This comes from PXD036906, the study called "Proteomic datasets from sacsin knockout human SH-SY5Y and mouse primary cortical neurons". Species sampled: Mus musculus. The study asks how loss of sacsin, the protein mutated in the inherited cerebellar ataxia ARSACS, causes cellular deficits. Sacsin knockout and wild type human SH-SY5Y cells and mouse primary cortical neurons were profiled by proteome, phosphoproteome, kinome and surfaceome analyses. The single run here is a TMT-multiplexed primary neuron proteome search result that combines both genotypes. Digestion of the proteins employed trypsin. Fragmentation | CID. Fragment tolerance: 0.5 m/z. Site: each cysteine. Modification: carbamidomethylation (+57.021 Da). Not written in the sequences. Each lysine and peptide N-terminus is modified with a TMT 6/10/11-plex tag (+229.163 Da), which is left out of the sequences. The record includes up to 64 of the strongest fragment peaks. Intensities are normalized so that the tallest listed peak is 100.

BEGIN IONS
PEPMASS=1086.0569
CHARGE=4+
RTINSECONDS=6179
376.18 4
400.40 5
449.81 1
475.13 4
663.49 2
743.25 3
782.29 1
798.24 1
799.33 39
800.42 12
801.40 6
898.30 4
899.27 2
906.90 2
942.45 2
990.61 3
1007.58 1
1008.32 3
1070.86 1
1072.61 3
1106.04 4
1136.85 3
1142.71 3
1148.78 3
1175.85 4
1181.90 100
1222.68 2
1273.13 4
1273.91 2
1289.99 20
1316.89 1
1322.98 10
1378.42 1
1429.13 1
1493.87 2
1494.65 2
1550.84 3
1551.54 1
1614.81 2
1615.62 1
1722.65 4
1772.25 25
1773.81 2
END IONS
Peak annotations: 376.18 y1 | 475.13 y2 | 799.33 y5 | 400.40 y5^2+ | 898.30 y6 | 1072.61 b16^2+ | 1136.85 b17^2+ | 1222.68 b19^2+ | 1273.13 b20^2+ | 1494.65 b24^2+ | 1550.84 b25^2+ | 1722.65 b28^2+ | 1772.25 b29^2+ | 800.42 y5 13C | 899.27 y6 13C
Proposed sequence: QTRPVQSWLCDPDAMEQGDTPLTMLQSQVPNIVK (prob. 99%)
Molecular formula: C182[13C]8H308N48[15N]2O59S3
Calculated mass: 4340.2009 Da
Mass error: -0.6 ppm
Matched intensity: 39%
Protein's organism: Mus musculus
Neutral mass: 4340.198 Da
Residues whose order the peaks leave open: Q1-E16, G18-D19, P21-M24, Q26-Q28, P30-I32